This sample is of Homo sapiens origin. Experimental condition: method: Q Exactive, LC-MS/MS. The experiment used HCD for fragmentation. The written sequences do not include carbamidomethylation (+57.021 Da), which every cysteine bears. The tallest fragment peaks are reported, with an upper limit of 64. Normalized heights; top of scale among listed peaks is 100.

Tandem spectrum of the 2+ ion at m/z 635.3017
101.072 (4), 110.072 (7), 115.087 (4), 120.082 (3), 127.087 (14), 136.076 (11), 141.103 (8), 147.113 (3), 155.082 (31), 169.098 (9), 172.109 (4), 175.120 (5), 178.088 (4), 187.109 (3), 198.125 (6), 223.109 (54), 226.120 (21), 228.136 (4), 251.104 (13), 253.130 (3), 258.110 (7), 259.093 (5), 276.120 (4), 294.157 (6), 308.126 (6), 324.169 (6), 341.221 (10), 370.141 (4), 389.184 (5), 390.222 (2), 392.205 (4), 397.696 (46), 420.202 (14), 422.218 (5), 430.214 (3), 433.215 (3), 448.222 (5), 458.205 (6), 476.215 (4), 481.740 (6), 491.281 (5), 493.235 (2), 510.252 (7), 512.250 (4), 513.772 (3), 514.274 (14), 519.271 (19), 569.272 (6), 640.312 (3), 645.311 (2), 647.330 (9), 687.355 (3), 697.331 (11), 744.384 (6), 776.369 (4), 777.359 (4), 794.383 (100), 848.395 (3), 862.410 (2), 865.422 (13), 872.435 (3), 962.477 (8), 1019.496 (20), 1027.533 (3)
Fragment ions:
  276.120 y2+ +QE
  512.250 y4+ +HV
  569.272 y5+ +G
  640.312 y6+ +A
  697.331 y7+ +G
  794.383 y8+ +P
  397.696 y8++
  865.422 y9+ +A
  433.215 y9++
  962.477 y10+ +P
  481.740 y10++
  1019.496 y11+ +G
  510.252 y11++
  251.104 b2+ +SY
  308.126 b3+ +G
  476.215 b5+ +PA
  258.110 y2-H2O+
  259.093 y2-NH3+
  776.369 y8-H2O+
  777.359 y8-NH3+
  389.184 y8-NH3++
  848.395 y9-NH3+
  458.205 b5-H2O+
  223.109 a2+
  448.222 a5+
  127.087 GP-CO internal
  141.103 PA-CO internal
  155.082 GP internal
  169.098 PA internal
  226.120 GPA internal
  228.136 VQ internal
  294.157 GHV internal
  420.202 PGAGH internal
  422.218 GHVQ internal
  519.271 PGAGHV internal
  101.072 immonium Q
  110.072 immonium H
  136.076 immonium Y
Putative peptide: SYGPAPGAGHVQE (0.99)
Error: +8.1 ppm | Share of listed intensity explained: 81% | Cleavages seen: 9 of 12 | Residues the ladder does not order: S1-Y2, H10-V11, Q12-E13